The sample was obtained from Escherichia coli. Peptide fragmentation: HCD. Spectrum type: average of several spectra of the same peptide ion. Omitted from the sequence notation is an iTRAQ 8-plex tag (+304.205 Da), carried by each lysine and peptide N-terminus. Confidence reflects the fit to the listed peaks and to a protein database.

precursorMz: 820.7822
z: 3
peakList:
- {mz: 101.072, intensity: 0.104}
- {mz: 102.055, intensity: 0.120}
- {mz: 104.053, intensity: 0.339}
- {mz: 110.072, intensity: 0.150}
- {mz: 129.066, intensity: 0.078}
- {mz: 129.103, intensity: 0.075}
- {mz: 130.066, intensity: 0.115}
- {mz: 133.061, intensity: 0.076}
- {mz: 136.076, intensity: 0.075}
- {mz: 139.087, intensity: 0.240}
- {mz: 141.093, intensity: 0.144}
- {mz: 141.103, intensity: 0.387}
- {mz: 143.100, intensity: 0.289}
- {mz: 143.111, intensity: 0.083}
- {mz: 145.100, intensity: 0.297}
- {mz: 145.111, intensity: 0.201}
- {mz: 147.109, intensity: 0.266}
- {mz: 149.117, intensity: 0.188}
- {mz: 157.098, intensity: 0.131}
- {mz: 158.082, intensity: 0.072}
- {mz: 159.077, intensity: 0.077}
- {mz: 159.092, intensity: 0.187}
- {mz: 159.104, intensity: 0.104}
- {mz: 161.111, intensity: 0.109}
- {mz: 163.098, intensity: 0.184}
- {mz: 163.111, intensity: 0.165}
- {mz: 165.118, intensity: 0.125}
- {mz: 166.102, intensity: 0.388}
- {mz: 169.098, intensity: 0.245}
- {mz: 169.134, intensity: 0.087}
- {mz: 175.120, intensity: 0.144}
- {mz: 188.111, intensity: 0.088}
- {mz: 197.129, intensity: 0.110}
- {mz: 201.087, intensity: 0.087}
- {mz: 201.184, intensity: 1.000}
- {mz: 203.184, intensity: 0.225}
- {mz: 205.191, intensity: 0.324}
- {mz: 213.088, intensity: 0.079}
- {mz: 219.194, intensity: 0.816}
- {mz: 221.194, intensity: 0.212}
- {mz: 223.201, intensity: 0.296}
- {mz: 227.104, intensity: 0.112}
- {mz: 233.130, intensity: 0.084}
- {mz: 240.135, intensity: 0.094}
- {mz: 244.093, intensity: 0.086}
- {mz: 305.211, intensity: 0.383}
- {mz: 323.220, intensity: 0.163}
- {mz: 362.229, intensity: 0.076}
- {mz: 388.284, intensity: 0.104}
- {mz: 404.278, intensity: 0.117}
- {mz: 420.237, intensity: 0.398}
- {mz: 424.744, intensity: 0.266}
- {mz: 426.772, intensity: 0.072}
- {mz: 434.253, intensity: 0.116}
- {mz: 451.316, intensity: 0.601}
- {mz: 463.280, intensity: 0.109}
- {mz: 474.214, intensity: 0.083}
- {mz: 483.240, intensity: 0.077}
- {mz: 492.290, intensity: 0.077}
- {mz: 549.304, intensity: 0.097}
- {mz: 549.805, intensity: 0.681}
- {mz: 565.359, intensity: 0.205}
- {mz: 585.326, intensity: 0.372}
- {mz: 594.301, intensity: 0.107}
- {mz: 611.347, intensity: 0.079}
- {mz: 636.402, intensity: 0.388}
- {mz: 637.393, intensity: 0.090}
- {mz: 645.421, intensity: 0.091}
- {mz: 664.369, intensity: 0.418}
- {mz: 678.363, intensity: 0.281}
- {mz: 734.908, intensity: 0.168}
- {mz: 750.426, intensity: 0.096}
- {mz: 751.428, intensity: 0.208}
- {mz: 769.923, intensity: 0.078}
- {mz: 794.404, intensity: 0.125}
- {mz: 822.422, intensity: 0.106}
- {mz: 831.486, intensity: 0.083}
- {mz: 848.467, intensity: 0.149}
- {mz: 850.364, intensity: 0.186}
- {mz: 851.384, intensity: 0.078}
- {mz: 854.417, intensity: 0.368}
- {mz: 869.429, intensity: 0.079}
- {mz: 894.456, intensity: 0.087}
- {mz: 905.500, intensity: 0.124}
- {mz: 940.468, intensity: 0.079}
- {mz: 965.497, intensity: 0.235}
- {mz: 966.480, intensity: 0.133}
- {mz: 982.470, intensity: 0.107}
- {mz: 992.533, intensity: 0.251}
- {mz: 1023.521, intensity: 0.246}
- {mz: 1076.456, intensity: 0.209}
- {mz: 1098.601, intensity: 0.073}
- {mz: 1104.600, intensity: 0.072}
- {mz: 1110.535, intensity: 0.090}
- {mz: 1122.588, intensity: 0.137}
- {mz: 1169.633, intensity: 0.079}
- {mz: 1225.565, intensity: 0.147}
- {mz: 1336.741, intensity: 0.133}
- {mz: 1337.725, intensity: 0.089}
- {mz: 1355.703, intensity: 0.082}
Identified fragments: 451.316 y1 +K | 565.359 y2 +N | 636.402 y3 +A | 751.428 y4 +N[+0.9840] | 848.467 y5 +P | 424.744 y5²⁺ | 905.500 y6 +G | 992.533 y7 +S | 420.237 b1 +D | 426.772 b2²⁺ +K | 492.290 b3²⁺ +M | 1098.601 b4 +D | 549.805 b4²⁺ | 1169.633 b5 +A | 585.326 b5²⁺ | 1355.703 b6 +W | 678.363 b6²⁺ | 734.908 b7²⁺ +L | 1337.725 b6-H2O | 769.923 b8-NH3²⁺ | 104.053 M immonium | 159.092 W immonium | 305.211 whole tag
Peptide: DKMDAWLSGPN[+0.9840]ANK, probability 98%
Chemical formula: C87[13C]21H174N27[15N]3O32S
Calculated monoisotopic mass: 2459.3247 Da
Protein match: D-galactose/methyl-galactoside binding periplasmic protein MglB (mglB, P0AEE5)
Location: 213-226
Protein's organism: Escherichia coli